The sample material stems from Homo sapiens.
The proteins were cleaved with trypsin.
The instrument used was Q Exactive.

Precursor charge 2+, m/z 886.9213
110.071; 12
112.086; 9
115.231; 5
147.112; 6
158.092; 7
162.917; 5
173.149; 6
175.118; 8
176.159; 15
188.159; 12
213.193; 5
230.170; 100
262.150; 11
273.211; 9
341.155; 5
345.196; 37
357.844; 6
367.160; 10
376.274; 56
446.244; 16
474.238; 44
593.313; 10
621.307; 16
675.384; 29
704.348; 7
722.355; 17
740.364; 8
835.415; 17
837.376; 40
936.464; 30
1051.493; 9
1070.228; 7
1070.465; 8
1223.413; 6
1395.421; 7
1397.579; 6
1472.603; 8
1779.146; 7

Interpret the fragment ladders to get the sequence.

At charge 2+, a precursor m/z of 886.9213 gives a neutral mass of 1771.828 Da.

y ladder, read from the C-terminal end, beginning with water plus a proton (19.018):
y1 376.274: +357.256 = K(+229.16)
y? 675.384: +299.110 = unidentified residues
y? 835.415: +160.031 = C(+57.02)
y? 936.464: +101.049 = T
y? 1051.493: +115.029 = maybe D
Step from the final y ion to the whole peptide (MH+): 721.34 = unidentified residues

b fragments, read from the N-terminus, starting with one proton (1.007):
b1 345.196: +344.189 = D with the terminal +229.16
b2 474.238: +129.042 = E
b3 621.307: +147.069 = F
b4 722.355: +101.048 = T
b5 837.376: +115.021 = maybe D
b? 1397.579: +560.203 = unidentified residues
Mass difference, last b ion to MH+ minus H2O: 357.25 = K(+229.16)

These steps get as far as (+229.16)-DEFT[115.021]TC(+57.02)[299.110]K(+229.16), leaving the gaps open.

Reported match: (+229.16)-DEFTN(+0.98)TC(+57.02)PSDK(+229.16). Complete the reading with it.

N(+0.98) weighs 115.027, for the gap of 115.021.
PSD weighs 299.112, for the gap of 299.110.
Its calculated mass is 1771.834 Da, and the precursor gives 1771.828.

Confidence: firm
Labelled peaks: 376.274 y1, 675.384 y4, 835.415 y5, 936.464 y6, 1051.493 y7, 345.196 b1, 474.238 b2, 621.307 b3, 722.355 b4, 837.376 b5, 1397.579 b10, 704.348 b4-H2O, 446.244 a2, 593.313 a3, 230.170 intact tag